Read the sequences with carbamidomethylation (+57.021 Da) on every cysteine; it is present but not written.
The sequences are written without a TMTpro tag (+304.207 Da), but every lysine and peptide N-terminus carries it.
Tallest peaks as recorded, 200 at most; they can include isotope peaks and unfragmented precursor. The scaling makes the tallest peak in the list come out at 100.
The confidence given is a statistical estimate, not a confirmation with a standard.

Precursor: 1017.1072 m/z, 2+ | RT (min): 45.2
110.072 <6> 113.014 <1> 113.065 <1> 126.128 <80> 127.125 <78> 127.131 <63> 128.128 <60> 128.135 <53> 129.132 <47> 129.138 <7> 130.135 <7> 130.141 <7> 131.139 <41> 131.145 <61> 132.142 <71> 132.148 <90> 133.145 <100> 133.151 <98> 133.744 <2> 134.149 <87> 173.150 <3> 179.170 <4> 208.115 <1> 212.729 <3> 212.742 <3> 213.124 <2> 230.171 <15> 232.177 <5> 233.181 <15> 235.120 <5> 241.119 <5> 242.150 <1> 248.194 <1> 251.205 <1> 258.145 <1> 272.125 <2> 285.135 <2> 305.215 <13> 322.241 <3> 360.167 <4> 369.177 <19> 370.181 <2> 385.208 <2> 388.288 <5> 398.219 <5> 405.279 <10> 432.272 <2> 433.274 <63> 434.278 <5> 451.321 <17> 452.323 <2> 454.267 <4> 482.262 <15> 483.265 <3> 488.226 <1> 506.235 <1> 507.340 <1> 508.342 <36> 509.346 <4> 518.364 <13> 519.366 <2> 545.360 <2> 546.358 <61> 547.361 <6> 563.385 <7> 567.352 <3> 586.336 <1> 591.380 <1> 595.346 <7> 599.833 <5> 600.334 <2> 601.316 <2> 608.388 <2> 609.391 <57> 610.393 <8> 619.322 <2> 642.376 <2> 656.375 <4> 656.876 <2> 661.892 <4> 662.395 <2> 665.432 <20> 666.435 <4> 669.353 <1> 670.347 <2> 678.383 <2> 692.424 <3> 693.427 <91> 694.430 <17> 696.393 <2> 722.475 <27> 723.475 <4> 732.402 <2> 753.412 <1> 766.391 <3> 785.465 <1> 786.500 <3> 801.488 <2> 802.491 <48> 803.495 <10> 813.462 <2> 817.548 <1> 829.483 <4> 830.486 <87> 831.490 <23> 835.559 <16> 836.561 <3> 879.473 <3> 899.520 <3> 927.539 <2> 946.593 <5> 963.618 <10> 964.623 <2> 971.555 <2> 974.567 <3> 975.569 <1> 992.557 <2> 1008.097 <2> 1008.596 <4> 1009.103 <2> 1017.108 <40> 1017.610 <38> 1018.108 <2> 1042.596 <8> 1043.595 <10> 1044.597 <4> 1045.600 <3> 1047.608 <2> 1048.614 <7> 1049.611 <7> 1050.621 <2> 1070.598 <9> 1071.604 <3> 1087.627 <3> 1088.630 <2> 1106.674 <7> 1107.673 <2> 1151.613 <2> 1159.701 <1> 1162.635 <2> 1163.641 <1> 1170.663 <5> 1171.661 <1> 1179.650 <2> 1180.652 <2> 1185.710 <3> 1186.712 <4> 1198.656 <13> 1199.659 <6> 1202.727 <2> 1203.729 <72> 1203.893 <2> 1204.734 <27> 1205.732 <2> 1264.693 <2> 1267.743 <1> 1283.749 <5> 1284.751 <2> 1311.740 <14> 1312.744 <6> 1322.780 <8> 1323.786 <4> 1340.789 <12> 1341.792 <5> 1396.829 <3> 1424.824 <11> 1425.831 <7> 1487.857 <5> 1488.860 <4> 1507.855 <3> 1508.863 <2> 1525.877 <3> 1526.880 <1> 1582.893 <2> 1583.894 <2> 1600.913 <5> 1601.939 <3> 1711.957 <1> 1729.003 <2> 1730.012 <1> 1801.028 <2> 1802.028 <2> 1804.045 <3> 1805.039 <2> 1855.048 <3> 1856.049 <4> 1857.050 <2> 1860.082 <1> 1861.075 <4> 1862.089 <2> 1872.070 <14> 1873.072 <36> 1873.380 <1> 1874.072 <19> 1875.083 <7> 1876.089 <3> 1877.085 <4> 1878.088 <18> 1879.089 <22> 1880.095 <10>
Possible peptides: {"QLFHPE[+14.0157]QLITGK": "80%", "QIFHPE[+14.0157]QLITGK": "10%"}
Leucine and isoleucine cannot be told apart here.
Labelled peaks, assuming the first:
133.145: tag reporter
133.151: tag reporter
693.427: b3
132.148: tag reporter
134.149: tag reporter
830.486: b4
126.128: tag reporter
127.125: tag reporter
1203.729: y8
132.142: tag reporter
127.131: tag reporter
433.274: b1
546.358: b2
131.145: tag reporter
128.128: tag reporter
609.391: y3
128.135: tag reporter
802.491: a4
129.132: tag reporter
131.139: tag reporter
1017.108: p^2
1017.610: p^2 isotope
508.342: y2
1204.734: y8 isotope
722.475: y4
831.490: b4 isotope
665.432: a3
369.177: internal PE[+14.0157]Q
451.321: y1
694.430: b3 isotope
835.559: y5
482.262: internal PE[+14.0157]QL
1311.740: b8
1198.656: b7
518.364: a2
305.215: intact tag
1340.789: y9
1424.824: b9
1043.595: a6 isotope
803.495: a4 isotope
405.279: a1
963.618: y6
1070.598: b6
1042.596: a6
610.393: y3 isotope
1322.780: y9-H2O
129.138: tag reporter
130.135: tag reporter
1106.674: y7
595.346: internal PE[+14.0157]QLI
130.141: tag reporter
1425.831: b9 isotope
1312.744: b8 isotope
547.361: b2 isotope
110.072: imm(H)
1199.659: b7 isotope
599.833: b7^2
434.278: b1 isotope
1170.663: a7
946.593: y6-NH3
235.120: internal HP
1341.792: y9 isotope
1283.749: a8
1487.857: y10
398.219: internal LFH
241.119: internal PE[+14.0157]
666.435: a3 isotope
1008.596: p-NH3^2
1044.597: a6 2nd isotope
1488.860: y10 isotope
1186.712: y8-NH3
509.346: y2 isotope
723.475: y4 isotope
1323.786: y9-H2O isotope
661.892: y9-H2O^2
656.375: b8^2
1185.710: y8-H2O
1071.604: b6 isotope
1525.877: b10
1045.600: a6 3rd isotope
1507.855: b10-H2O
483.265: internal PE[+14.0157]QL isotope
836.561: y5 isotope
1396.829: a9
600.334: b7^2 isotope
696.393: internal PE[+14.0157]QLIT
964.623: y6 isotope
1284.751: a8 isotope
656.876: b8^2 isotope
662.395: y9-H2O^2 isotope
213.124: internal PE[+14.0157]-CO
272.125: internal E[+14.0157]Q
1582.893: b11
813.462: b4-NH3
1018.108: p^2 2nd isotope
519.366: a2 isotope
927.539: b5
1508.863: b10-H2O isotope
452.323: y1 isotope
285.135: internal FH
1008.097: p-H2O^2
1107.673: y7 isotope
1205.732: y8 2nd isotope
385.208: internal E[+14.0157]QL
370.181: internal PE[+14.0157]Q isotope
1009.103: p-NH3^2 isotope
1583.894: b11 isotope
817.548: y5-H2O
591.380: y3-H2O
1171.661: a7 isotope
242.150: internal QL
1526.880: b10 isotope
506.235: internal HPE[+14.0157]Q

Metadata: Taxonomy: Homo sapiens. Sample details: material: cells; health: childhood B cell precursor acute lymphoblastic leukemia; extract: soluble protein after heat treatment; fraction: 56. Protein cleavage by trypsin. Run on Q Exactive HF, fragmented with HCD.